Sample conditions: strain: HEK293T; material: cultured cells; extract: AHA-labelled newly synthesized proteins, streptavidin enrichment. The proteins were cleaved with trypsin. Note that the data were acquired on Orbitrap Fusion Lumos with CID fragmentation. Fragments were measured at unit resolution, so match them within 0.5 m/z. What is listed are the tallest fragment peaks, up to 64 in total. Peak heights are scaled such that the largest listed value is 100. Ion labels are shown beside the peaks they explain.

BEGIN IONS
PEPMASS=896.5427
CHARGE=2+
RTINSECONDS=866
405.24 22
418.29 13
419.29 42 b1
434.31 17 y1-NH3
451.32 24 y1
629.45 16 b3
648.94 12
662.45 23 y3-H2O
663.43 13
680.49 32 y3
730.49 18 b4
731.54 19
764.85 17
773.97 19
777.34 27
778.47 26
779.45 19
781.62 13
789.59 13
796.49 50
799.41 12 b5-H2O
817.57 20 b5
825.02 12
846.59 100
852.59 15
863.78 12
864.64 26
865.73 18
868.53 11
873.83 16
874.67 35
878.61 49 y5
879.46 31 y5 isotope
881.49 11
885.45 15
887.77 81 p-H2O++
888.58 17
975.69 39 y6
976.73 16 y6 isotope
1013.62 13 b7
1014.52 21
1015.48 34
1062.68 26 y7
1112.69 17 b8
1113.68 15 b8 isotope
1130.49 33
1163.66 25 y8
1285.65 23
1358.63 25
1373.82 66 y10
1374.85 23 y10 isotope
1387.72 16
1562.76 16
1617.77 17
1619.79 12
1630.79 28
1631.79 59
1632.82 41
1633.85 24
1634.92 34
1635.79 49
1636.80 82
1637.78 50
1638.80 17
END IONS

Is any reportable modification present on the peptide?
Yes. Modification(s): a TMTpro tag on the N-terminus and a TMTpro tag on K11.

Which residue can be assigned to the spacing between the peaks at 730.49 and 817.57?
Here the gap is 87.08, a match for serine (S) with its residue mass of 87.03.

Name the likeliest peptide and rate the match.
[+304.2071]-NPITSPVVTQK[+304.2071]
Confidence in the match: 99%

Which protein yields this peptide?
3-hydroxy-3-methylglutaryl-coenzyme A reductase (HMGCR, P04035), residues 352 to 362.